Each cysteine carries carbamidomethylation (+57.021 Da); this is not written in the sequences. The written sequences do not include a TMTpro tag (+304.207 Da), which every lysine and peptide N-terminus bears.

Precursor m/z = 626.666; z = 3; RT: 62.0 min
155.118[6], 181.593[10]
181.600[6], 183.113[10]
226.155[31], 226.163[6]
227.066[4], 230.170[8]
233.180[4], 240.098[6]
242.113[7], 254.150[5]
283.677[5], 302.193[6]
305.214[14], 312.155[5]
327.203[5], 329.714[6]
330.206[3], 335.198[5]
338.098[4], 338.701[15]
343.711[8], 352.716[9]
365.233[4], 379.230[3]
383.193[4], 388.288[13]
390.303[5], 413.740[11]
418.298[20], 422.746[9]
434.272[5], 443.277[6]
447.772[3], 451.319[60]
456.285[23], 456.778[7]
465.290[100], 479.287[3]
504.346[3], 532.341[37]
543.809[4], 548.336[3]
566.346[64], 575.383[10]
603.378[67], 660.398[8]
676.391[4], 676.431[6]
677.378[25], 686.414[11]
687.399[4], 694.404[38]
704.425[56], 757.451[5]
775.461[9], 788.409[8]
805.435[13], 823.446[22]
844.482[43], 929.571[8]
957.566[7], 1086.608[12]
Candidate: LNATAS(ph)LEQDK, very strong, 99%
PTMs: phosphorylation on S6; Molecular formula: C65[13C]14H135N16[15N]4O29P; Calculated mass: 1876.9793 Da; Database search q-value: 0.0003; Source protein: Wolframin (Wfs1, P56695); Residues: 27-37; Organism: Mus musculus; Measured neutral mass: 1876.976 Da
Peak identities: {"y1(2+)": 226.163, "y2(2+)": 283.677, "whole tag": 305.214, "y3-18(2+)": 338.701, "a1": 390.303, "b1": 418.298, "y1": 451.319, "a2": 504.346, "b2": 532.341, "y2-18": 548.336, "y2": 566.346, "a3": 575.383, "b3": 603.378, "y3-18": 676.391, "a4": 676.431, "y3-17": 677.378, "b4-18": 686.414, "b4-17": 687.399, "y3": 694.404, "b4": 704.425, "b5-18": 757.451, "b5": 775.461, "y4-18": 805.435, "y4": 823.446, "b6-98": 844.482, "b7-98": 957.566, "b8-98": 1086.608}

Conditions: Species sampled: Mus musculus. The study asks which genetic factors drive protein phosphorylation across genetically diverse mice. Heart, kidney and liver from one male and one female mouse of each of 58 Collaborative Cross strains were profiled for proteins, phosphopeptides and transcripts. Phosphorylation QTL were mapped and mediation analysis identified kinases and other regulators. Each run is a TMT multiplex of many mice. The sample: strain: Collaborative Cross strains (mixed in multiplex); material: heart; treatment: fasted 6 hours; extract: Fe-NTA phosphopeptide enrichment; multiplexed samples: male and female mice of 58 Collaborative Cross strains plus pooled reference. Digest: trypsin. Fragment ions were generated by HCD.